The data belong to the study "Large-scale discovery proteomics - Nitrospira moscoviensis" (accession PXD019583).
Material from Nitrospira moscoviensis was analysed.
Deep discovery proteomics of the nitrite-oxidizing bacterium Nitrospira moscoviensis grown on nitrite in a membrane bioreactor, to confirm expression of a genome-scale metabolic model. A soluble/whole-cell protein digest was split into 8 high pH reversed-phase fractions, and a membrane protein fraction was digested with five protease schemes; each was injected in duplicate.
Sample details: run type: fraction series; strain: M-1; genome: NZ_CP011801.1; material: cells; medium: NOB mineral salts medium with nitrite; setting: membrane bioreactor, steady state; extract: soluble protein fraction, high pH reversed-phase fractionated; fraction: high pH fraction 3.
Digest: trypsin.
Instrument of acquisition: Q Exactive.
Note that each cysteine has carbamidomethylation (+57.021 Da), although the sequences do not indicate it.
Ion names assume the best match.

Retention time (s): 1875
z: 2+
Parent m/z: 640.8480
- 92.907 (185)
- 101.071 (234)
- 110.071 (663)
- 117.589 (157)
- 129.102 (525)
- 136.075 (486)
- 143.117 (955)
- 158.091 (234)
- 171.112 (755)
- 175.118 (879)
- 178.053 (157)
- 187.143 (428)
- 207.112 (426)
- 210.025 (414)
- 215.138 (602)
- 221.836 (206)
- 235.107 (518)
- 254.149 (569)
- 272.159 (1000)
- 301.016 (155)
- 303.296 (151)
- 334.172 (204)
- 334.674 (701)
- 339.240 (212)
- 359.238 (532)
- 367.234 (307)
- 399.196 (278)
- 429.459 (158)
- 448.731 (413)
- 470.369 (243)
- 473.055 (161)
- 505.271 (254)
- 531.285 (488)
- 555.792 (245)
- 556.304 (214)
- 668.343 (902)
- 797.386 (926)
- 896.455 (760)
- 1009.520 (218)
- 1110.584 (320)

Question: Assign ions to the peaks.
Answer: y1 175.118 | y3 359.238 | y5 531.285 | y6 668.343 | y6(2+) 334.674 | y7 797.386 | y7(2+) 399.196 | y8 896.455 | y8(2+) 448.731 | y9(2+) 505.271 | y10 1110.584 | y10(2+) 555.792 | b2 171.112 | b3 272.159 | y1-17 158.091 | b3-18 254.149 | b4-18 367.234 | a2 143.117 | TL-28 internal 187.143 | TL internal 215.138 | Imm-H 110.071

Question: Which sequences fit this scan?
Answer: AVTLVEHGDALR (confidence 99%)

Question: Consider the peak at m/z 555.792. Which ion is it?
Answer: That peak, m/z 555.792, is y10(2+): the last 10 residues (TLVEHGDALR), charge 2+.